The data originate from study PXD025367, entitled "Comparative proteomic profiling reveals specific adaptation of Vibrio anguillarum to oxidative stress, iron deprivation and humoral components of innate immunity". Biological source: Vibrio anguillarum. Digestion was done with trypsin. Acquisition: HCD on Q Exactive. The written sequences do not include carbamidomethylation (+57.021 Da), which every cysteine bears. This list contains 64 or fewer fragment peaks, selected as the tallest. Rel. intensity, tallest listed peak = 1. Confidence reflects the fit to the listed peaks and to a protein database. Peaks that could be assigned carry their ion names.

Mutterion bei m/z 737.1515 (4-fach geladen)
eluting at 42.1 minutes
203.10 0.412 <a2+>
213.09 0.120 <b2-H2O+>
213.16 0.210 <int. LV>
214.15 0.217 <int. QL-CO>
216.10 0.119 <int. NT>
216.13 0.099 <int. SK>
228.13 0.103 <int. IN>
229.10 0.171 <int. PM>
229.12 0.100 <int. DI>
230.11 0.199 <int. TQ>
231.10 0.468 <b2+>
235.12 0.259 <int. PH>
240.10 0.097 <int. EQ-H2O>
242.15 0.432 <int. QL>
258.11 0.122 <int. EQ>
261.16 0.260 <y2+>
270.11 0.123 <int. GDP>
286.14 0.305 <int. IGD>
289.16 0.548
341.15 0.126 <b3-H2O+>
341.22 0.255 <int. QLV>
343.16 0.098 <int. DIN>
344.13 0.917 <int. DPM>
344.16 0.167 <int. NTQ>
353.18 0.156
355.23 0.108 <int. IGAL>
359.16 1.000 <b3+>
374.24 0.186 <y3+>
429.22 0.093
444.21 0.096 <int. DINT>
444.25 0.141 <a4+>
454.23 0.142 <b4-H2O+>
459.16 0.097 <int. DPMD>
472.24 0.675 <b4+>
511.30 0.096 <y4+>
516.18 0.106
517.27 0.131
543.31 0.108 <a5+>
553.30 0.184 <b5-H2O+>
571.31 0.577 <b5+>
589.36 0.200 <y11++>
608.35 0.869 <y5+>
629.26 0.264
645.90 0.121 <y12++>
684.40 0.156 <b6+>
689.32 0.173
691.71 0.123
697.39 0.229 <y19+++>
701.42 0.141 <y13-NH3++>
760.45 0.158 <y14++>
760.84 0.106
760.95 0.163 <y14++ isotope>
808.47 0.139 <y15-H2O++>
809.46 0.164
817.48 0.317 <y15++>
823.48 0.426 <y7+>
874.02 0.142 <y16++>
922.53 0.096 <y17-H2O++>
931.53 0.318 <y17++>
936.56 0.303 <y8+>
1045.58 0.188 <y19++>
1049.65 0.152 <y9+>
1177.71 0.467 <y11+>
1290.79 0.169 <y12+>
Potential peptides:
#1 TEQLVIGDPMDINTQIGALISKPHLNK: very strong, 99%
Modifications: none
Chemical formula: C129H217N35O41S
Theoretical neutral mass: 2944.5692 Da
Intensity explained: 88%
Cleavages seen: 19 of 26
Order not fixed by the main ion series: T1-E2, G7-D8, P9-M10, T14-Q15, G17-A18, S21-K22, N26-K27